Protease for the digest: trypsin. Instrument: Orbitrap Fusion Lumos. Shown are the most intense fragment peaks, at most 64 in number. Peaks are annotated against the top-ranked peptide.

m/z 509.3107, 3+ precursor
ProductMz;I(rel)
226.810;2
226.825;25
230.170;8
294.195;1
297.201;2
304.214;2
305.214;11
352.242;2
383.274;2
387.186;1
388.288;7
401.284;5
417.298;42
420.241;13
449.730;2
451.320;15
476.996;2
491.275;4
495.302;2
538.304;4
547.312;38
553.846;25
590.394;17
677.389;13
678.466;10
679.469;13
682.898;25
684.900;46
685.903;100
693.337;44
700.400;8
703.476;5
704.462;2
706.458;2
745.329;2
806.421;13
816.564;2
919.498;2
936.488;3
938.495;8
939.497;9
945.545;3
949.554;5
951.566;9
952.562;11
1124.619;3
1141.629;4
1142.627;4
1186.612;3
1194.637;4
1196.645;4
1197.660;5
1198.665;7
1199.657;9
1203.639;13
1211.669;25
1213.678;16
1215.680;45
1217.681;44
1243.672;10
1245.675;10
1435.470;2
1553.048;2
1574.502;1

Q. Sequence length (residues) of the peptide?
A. The peptide is 8 residues long.

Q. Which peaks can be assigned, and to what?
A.
m/z 451.320: y1 +K(+304.21)
m/z 304.214: y2++ +R
m/z 417.298: y4++ +LL
m/z 553.846: y7++ +ASD
m/z 420.241: b1 +(+304.21)-D
m/z 491.275: b2 +A
m/z 693.337: b4 +SD
m/z 806.421: b5 +L
m/z 919.498: b6 +L
m/z 538.304: b7++ +R
m/z 590.394: y2-NH3
m/z 703.476: y3-NH3
m/z 352.242: y3-NH3++
m/z 816.564: y4-NH3
m/z 383.274: int. LLR
m/z 387.186: int. ASDL
m/z 305.214: tag ion

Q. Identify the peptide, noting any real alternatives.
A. (+304.21)-DASDLLRK(+304.21), probability 99%

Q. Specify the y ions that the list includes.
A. y1, y2, y4 and y7.

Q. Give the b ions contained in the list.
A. b1, b2, b4, b5, b6 and b7.

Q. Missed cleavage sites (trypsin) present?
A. No cut occurred after R7, so the count is 1.

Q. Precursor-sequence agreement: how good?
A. Compared with the calculated m/z (509.3113), the error amounts to -1.2 ppm.